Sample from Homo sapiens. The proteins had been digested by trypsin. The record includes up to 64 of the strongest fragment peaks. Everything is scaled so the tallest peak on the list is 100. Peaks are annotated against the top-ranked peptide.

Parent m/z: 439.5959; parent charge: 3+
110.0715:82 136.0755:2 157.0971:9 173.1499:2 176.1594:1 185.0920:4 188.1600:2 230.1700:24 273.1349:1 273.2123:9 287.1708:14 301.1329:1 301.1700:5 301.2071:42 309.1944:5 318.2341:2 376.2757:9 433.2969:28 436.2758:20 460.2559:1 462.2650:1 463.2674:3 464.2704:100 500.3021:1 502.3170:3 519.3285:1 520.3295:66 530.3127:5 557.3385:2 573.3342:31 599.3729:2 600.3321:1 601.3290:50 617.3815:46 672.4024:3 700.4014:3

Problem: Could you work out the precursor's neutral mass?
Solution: A neutral mass of 1315.766 Da follows from (m/z − 1.00728) × 3.

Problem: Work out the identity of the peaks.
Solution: 376.2757 y1 +K[TMT6plex] | 433.2969 y2 +G | 520.3295 y3 +S | 617.3815 y4 +P | 309.1944 y4^2 | 301.2071 b1 +[TMT6plex]-A | 464.2704 b2 +Y | 601.3290 b3 +H | 301.1700 b3^2 | 700.4014 b4 +V | 502.3170 y3-H2O | 599.3729 y4-H2O | 273.2123 a1 | 436.2758 a2 | 573.3342 a3 | 672.4024 a4 | 157.0971 int PS-CO | 185.0920 int PS | 110.0715 immonium H | 136.0755 immonium Y | 230.1700 intact tag

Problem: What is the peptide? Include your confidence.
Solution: [TMT6plex]-AYHVPSGK[TMT6plex] [0.99]

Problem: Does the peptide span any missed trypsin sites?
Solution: Missed sites: 0.

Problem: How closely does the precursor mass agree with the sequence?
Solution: Taking 439.5957 as the calculated m/z, the error equals +0.3 ppm.

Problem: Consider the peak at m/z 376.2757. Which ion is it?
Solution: Ion: y1. m/z: 376.2757. Corresponds to the last residue (K), charge 1+.